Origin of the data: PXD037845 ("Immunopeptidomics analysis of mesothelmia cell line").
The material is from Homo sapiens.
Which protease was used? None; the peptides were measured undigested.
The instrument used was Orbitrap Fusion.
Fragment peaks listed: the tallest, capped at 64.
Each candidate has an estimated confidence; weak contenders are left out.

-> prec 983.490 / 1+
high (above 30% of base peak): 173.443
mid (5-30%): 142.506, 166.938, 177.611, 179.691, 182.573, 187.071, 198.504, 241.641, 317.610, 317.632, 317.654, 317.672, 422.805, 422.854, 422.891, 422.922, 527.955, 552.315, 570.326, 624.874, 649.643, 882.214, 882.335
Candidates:
1. GEIAKATFM[Oxidation] (fairly confident, 90%)
Elemental formula: C43H70N10O14S | Calculated mass: 982.4794 Da | Explained intensity: 9% | Backbone bonds with an ion: 2 of 8 | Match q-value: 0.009 | From protein: Clathrin interactor 1 (CLINT1, Q14677) | Residues: 45-53 | Residues whose order the peaks leave open: G1-E2, I3-A6, T7-M9
Annotation: b2 at 187.07, b6-H2O at 552.32, b6 at 570.33